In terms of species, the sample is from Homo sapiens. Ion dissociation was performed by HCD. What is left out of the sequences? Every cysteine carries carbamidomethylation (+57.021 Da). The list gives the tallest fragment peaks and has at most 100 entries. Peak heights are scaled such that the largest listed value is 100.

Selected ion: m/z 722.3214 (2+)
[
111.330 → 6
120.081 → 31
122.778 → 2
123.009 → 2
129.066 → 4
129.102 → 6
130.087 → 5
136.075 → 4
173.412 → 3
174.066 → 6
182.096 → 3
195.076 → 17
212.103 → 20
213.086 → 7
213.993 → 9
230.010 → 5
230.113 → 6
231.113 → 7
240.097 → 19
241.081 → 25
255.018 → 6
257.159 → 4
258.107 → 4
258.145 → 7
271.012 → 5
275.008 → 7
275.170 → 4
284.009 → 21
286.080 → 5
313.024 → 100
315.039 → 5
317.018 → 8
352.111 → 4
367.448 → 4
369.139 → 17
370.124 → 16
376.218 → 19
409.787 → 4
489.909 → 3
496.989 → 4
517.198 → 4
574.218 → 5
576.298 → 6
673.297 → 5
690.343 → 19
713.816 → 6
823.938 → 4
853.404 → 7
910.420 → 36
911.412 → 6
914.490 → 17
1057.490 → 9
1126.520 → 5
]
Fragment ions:
910.420: y8
120.081: immonium F
241.081: b2-NH3
240.097: b2-H2O
376.218: y3
690.343: y6
369.139: b3-H2O
370.124: b3-NH3
1057.490: y9
853.404: y7
258.145: y2-NH3
230.113: a2
713.816: prec-NH3^2
576.298: y5
129.102: y1-H2O
574.218: b5-NH3
130.087: y1-NH3
258.107: b2
275.170: y2
257.159: y2-H2O
136.075: immonium Y
Proposed peptides:
1. QEEFGYNAETQK (99%)
Elemental formula: C62H90N16O24
Monoisotopic mass: 1442.6314 Da
Precursor mass error: -2.2 ppm
Matched intensity: 45%
Organism: Homo sapiens
Observed mass: 1442.628 Da
Order not fixed by the main ion series: Q1-E2, A8-E9, Q11-K12